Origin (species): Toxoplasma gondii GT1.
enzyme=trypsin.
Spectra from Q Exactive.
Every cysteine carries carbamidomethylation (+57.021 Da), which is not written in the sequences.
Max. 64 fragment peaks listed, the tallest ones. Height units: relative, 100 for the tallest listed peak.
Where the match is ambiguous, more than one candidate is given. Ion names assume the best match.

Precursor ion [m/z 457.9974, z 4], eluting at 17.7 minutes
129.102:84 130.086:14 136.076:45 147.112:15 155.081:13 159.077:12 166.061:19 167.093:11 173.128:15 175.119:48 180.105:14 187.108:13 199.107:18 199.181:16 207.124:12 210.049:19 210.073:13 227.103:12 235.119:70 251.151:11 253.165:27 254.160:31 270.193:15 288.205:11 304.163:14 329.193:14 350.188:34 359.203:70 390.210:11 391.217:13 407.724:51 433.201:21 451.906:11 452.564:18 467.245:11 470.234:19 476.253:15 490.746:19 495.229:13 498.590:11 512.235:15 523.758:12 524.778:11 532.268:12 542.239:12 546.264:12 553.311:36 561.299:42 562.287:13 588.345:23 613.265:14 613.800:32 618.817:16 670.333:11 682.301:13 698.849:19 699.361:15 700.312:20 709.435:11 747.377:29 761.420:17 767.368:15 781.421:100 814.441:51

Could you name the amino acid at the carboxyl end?
That is arginine (R).

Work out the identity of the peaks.
- 175.12: y1
- 359.20: y3
- 180.11: y3++
- 588.35: y5
- 814.44: y7
- 407.72: y7++
- 476.25: y8++
- 524.78: y9++
- 350.19: y9+++
- 270.19: b2
- 553.31: b5
- 781.42: b7
- 391.22: b7++
- 467.25: y8-H2O++
- 253.17: b2-NH3
- 512.24: internal PGEID

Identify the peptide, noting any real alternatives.
LRPGEIDPHPETKPSR
Reliability: confident, 99%
Other contenders: n/a

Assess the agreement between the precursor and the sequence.
+0.7 ppm, based on a calculated m/z of 457.9971.

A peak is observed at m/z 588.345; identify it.
At m/z 588.345 the ion is y5, which denotes the last 5 residues (TKPSR), charge 1+.

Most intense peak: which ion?
The peak at m/z 781.421 is b7: the first 7 residues (LRPGEID), charge 1+.